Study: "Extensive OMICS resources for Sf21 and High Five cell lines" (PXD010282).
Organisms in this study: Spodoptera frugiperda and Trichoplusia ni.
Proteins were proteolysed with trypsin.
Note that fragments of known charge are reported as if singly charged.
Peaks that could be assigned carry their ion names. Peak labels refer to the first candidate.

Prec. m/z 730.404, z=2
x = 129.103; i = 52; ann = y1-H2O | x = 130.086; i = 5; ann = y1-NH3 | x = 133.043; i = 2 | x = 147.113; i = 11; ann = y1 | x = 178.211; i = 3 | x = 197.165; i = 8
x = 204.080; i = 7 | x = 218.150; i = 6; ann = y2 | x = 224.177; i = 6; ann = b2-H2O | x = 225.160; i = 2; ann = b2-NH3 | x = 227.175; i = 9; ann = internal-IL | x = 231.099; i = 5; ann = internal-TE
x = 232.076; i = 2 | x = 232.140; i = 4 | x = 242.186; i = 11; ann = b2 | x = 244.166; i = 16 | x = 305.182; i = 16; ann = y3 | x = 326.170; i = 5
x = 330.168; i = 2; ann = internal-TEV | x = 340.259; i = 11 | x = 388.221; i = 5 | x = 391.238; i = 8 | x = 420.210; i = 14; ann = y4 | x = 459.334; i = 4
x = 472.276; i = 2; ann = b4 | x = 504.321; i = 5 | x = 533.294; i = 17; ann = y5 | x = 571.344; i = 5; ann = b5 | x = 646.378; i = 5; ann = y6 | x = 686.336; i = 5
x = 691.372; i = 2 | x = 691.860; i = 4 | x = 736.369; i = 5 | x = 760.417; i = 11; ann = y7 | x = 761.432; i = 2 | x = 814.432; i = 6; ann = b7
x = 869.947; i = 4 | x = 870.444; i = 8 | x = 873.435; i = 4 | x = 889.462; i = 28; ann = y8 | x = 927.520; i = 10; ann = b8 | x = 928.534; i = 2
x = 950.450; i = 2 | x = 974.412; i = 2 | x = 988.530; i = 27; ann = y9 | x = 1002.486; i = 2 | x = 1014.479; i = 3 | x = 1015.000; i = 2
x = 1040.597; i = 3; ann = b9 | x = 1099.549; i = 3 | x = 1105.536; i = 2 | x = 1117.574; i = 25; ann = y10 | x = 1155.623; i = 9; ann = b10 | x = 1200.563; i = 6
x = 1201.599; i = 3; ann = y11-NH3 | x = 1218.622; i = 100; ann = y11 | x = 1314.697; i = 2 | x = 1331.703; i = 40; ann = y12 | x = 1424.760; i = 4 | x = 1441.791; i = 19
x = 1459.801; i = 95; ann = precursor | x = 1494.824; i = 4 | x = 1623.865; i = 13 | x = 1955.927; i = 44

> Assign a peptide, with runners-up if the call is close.
KLTEVENILDSAK [99%]

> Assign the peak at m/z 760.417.
The peak at m/z 760.417 belongs to y7, i.e. the last 7 residues (NILDSAK), charge 1+.

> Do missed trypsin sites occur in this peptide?
The peptide has 1, after K1.